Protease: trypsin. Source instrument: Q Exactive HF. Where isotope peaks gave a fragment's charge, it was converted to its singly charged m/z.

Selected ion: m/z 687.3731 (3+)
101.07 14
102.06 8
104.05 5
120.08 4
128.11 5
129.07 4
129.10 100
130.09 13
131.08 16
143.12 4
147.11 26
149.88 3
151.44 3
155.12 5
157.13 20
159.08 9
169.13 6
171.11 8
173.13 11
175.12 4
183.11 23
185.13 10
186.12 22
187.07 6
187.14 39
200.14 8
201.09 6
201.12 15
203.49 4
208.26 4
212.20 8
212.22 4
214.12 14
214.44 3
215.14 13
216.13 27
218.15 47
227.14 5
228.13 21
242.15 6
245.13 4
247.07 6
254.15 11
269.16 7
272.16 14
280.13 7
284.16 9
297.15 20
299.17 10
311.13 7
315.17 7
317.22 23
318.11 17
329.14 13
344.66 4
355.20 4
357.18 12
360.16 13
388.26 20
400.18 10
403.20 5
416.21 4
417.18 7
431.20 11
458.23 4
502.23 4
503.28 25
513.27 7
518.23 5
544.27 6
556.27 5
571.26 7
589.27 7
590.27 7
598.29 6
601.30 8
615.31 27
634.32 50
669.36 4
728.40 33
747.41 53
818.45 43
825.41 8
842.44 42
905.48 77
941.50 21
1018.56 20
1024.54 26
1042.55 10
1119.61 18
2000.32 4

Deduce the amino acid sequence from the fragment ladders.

Precursor m/z = 687.3731, charge = 3+, neutral mass = 2059.097 Da.

Here is the y series, read from the C-terminus and starting from water plus a proton (19.018):
y1 147.11: +128.09 = K
y2 218.15: +71.04 = A
y3 317.22: +99.07 = V
y4 388.26: +71.04 = A
y5 503.28: +115.02 = D
y6 634.32: +131.04 = M
y7 747.41: +113.09 = L/I
y8 818.45: +71.04 = A
y9 905.48: +87.03 = S
y10 1018.56: +113.08 = L/I
y11 1119.61: +101.05 = T
From the last y ion to the intact peptide (MH+): 940.49 = unidentified residues

b series, read from the N-terminus, beginning at a proton (1.007):
b2 216.13: +215.12 = a gap that fits K + S (order open)
b4 416.21: +200.08 = a gap that fits A + E (order open)
b5 544.27: +128.06 = Q
b6 615.31: +71.04 = A
b7 728.40: +113.09 = L/I
b8 842.44: +114.04 = N
b9 941.50: +99.06 = V
b10 1042.55: +101.05 = T

Together the steps give (215.12 Da)(200.08 Da)QALNVTLSALMDAVAK, with each open stretch written as its mass. L = Leu or Ile.

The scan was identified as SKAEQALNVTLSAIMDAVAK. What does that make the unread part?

SK weighs 215.127, for the gap of 215.12.
AE weighs 200.080, for the gap of 200.08.
Whole peptide: calculated 2059.098 Da, measured 2059.097.

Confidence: 99%
Fragment ions:
imm. Q 101.07
imm. E 102.06
imm. M 104.05
y1-H2O 129.10
y1-NH3 130.09
SA-CO internal 131.08
AV-CO internal 143.12
y1 147.11
AL-CO internal 157.13
SA internal 159.08
AV internal 171.11
AL internal 185.13
NV-CO internal 186.12
DA internal 187.07
TL-CO internal 187.14
y2-H2O 200.14
AE internal 201.09
y2-NH3 201.12
NV internal 214.12
TL internal 215.14
b2 216.13
y2 218.15
LN internal 228.13
AVA internal 242.15
MD internal 247.07
LSA-H2O internal 254.15
b3-H2O 269.16
LSA internal 272.16
NVT-H2O internal 297.15
ALN internal 299.17
AEQ-H2O internal 311.13
NVT internal 315.17
y3 317.22
MDA internal 318.11
AEQ internal 329.14
DAVA internal 357.18
IMD internal 360.16
y4 388.26
AEQA internal 400.18
SAIM internal 403.20
b4 416.21
MDAV internal 417.18
AIMD internal 431.20
y5 503.28
b10-NH3^2+ 513.27
b5 544.27
b6-NH3 598.29
b6 615.31
y6 634.32
b7 728.40
y7 747.41
y8 818.45
b8-NH3 825.41
b8 842.44
y9 905.48
b9 941.50
y10 1018.56
b10-H2O 1024.54
b10 1042.55
y11 1119.61